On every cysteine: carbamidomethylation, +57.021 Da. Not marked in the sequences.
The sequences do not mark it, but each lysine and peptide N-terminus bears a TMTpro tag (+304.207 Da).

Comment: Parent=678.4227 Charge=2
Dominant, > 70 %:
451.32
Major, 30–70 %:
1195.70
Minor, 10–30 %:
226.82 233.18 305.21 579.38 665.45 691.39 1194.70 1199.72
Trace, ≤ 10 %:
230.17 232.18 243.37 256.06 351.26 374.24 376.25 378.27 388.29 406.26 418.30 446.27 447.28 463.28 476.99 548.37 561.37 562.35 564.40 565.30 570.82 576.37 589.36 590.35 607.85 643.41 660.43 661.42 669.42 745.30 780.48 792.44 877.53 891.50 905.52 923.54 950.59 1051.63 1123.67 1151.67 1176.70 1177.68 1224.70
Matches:
1. TGLDTLK (confidence 99%)
Modified residues: only the fixed ones
Elemental formula: C48[13C]14H108N10[15N]4O18
Theoretical neutral mass: 1354.8317 Da
Bond coverage: 6 of 6
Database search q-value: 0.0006
Residues the ladder does not order: none
Assignments: cleaved tag 305.21; a1 378.27; b1 406.26; y5++ 447.28; y1 451.32; b2 463.28; a3 548.37; y2 564.40; b3 576.37; y3 665.45; precursor-H2O++ 669.42; b4 691.39; y4 780.48; b5 792.44; a6 877.53; b6 905.52; y6 950.59

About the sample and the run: Enzyme used for proteolysis: trypsin. The measurements were made on Orbitrap Fusion Lumos.